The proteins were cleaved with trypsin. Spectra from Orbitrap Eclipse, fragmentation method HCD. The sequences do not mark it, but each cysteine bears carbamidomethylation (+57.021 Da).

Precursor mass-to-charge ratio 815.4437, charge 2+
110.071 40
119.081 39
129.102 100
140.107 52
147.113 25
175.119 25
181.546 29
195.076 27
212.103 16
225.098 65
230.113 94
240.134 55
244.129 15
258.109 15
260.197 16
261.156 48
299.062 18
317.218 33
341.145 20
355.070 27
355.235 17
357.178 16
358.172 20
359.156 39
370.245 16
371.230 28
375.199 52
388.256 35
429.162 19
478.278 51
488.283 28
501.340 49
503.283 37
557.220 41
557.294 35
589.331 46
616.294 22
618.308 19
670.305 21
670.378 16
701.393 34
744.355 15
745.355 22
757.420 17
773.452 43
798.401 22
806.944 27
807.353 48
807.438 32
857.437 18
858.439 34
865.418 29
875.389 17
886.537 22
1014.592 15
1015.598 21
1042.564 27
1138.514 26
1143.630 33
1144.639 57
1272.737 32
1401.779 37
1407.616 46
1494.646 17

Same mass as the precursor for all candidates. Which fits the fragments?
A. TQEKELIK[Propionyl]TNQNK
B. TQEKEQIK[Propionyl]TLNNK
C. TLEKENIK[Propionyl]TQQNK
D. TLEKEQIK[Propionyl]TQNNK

Answer: B (TQEKEQIK[Propionyl]TLNNK).

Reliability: 0.90
Labelled peaks: 147.113 is y1, 261.156 is y2, 375.199 is y3, 488.283 is y4, 589.331 is y5, 773.452 is y6, 886.537 is y7, 1014.592 is y8, 1143.630 is y9, 230.113 is b2, 359.156 is b3, 616.294 is b5, 744.355 is b6, 857.437 is b7, 129.102 is y1-18, 244.129 is y2-17, 358.172 is y3-17, 212.103 is b2-18, 341.145 is b3-18